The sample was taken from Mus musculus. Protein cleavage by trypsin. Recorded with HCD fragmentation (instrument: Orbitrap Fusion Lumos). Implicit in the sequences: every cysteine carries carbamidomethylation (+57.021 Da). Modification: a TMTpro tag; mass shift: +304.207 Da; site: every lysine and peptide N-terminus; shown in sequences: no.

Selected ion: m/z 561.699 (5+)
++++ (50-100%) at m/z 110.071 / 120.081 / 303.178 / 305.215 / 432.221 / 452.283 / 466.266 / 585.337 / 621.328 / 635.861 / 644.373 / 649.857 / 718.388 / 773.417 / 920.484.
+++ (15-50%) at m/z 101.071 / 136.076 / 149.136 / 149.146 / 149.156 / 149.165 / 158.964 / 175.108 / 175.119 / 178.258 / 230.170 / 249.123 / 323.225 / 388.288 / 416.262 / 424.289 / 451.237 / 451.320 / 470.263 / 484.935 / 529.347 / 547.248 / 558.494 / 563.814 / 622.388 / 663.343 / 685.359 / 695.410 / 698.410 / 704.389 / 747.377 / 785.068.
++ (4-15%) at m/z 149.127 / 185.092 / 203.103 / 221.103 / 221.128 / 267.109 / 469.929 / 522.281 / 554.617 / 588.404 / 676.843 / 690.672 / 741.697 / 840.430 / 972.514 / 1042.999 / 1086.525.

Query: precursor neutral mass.
Mass (neutral) 2803.459 Da, computed as (m/z − 1.00728) × 5.

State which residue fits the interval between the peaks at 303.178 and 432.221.
The gap amounts to 129.043; the matching residue is glutamate (E) at residue mass 129.043.

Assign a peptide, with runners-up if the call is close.
FLGLYRDEHQDFKDEQR
Posterior probability: 99%

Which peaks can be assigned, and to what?
b8(2+) at 649.857, immonium H at 110.071, b1 at 452.283, b7(2+) at 585.337, immonium F at 120.081, y2 at 303.178, b10-H2O(2+) at 773.417, b9(2+) at 718.388, y3 at 432.221, y7(2+) at 621.328, tag ion at 305.215, y6(2+) at 563.814, b3 at 622.388, y1 at 175.119, y4 at 547.248, y8(2+) at 685.359, immonium Y at 136.076, y16(3+) at 785.068, y15(3+) at 747.377, int(DFK) at 695.410, immonium Q at 101.071, a1 at 424.289, y8-NH3(2+) at 676.843, y13(3+) at 690.672, int(EH) at 267.109